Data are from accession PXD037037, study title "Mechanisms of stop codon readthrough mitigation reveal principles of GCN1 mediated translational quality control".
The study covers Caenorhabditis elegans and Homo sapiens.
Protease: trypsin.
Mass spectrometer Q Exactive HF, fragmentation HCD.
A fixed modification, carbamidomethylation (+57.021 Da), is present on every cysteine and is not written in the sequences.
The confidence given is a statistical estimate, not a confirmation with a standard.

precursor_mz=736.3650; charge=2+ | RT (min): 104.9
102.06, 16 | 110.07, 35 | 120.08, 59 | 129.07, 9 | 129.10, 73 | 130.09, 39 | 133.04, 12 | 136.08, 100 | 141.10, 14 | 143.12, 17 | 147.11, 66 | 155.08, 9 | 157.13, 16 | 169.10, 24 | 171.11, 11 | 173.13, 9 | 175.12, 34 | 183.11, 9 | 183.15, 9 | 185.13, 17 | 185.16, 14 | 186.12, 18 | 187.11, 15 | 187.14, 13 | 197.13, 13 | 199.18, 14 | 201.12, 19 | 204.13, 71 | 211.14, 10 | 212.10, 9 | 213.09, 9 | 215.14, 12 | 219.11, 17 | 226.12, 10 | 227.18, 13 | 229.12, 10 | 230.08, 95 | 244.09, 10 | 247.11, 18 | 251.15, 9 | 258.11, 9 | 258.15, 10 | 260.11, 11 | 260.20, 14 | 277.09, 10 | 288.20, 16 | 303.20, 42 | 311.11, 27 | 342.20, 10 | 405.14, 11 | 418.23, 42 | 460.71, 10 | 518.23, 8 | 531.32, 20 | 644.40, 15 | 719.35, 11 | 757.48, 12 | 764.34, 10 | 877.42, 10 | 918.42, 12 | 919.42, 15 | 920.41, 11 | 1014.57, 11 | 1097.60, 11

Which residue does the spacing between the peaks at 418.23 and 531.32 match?
The difference is 113.09, which corresponds to leucine or isoleucine (L/I), residue mass 113.08.

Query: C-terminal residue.
Lysine, symbol K.

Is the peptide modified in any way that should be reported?
Yes. Reportable: oxidation on M2 and oxidation on M3.

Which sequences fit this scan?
{"YM(ox)M(ox)EQILIDVGK": "almost certain"}

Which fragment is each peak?
102.06 immonium E, 129.10 y1-H2O, 130.09 y1-NH3, 136.08 immonium Y, 147.11 y1, 186.12 y2-H2O, 187.11 y2-NH3, 204.13 y2, 247.11 b2-CH4SO, 303.20 y3, 311.11 b2, 342.20 internal LID, 405.14 internal M(ox)EQ, 418.23 y4, 518.23 internal M(ox)EQI, 531.32 y5, 644.40 y6, 757.48 y7, 877.42 b7-CH4SO

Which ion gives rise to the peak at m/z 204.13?
m/z: 204.13 | Ion: y2 | Description: the last 2 residues (GK), charge 1+